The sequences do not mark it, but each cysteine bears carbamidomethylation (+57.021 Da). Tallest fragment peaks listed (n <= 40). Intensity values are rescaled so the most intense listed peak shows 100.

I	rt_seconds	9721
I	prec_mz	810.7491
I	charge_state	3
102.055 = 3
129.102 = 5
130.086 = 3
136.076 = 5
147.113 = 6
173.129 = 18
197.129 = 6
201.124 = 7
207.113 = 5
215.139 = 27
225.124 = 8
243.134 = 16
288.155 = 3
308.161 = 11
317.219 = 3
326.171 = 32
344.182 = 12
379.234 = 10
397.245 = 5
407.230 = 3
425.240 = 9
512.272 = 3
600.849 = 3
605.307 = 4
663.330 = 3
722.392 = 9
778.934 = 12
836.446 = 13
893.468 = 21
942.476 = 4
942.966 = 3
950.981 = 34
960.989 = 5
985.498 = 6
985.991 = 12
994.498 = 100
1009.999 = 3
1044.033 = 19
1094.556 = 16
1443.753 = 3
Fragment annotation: 102.055 a1 | 129.102 y1-H2O | 130.086 y1-NH3 | 147.113 y1 | 173.129 internal TV-CO | 201.124 internal TV | 215.139 a2 | 225.124 b2-H2O | 243.134 b2 | 288.155 internal TVS | 317.219 y3 | 326.171 b3-H2O | 344.182 b3 | 425.240 b4-H2O | 512.272 b5-H2O | 600.849 y11(2+) | 605.307 y5 | 722.392 y13(2+) | 778.934 y14(2+) | 836.446 y15(2+) | 893.468 y16(2+) | 942.476 y17-NH3(2+) | 950.981 y17(2+) | 985.498 y18-H2O(2+) | 985.991 y18-NH3(2+) | 994.498 y18(2+) | 1044.033 y19(2+) | 1094.556 y20(2+)
Candidates, best first:
1. ELTVSN[Deamidated]NDINEAGVRVLCQGLK, 90%
2. ELTVSNN[Deamidated]DINEAGVRVLCQGLK, 10%
Localization is not certain.
Chemical formula: C101H172N30O37S | Calculated mass: 2429.2220 Da | Bonds covered: 12 of 21 | From protein: Ribonuclease inhibitor (RNH1, P13489) | Species: Homo sapiens

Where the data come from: The sample derives from Homo sapiens. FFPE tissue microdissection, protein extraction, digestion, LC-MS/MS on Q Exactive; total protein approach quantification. Sample conditions: material: colorectal tissue, microdissected cells (FFPE); clinical group: cancer. enzyme=trypsin. Spectra were acquired by HCD fragmentation.